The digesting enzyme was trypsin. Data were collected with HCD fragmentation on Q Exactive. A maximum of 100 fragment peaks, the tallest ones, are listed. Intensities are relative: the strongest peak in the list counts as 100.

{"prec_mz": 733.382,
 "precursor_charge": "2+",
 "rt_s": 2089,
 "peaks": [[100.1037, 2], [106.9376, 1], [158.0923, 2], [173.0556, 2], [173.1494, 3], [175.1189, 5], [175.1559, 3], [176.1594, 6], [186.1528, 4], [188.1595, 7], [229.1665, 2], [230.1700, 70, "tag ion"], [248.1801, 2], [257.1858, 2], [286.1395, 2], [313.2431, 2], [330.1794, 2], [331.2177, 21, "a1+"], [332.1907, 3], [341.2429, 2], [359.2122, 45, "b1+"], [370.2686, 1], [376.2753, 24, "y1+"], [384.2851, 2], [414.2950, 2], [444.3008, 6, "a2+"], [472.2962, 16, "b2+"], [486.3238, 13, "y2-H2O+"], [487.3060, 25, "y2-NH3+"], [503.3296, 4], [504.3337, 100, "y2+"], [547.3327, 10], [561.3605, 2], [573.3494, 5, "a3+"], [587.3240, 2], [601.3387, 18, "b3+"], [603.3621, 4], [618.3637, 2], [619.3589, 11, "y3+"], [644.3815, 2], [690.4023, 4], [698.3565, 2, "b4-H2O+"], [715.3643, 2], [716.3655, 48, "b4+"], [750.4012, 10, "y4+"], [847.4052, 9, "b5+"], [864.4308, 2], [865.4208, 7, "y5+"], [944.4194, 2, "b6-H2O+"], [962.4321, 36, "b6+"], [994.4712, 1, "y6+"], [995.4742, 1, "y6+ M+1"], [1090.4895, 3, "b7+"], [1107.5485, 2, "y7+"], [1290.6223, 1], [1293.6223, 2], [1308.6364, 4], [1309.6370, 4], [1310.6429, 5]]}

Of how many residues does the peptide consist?
8 residues in total.

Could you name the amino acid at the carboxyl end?
Lysine [K].

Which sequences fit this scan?
- (+229.16)-ELEDMN(+0.98)QK(+229.16) | 0.99

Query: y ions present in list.
y1, y2, y3, y4, y5, y6 and y7.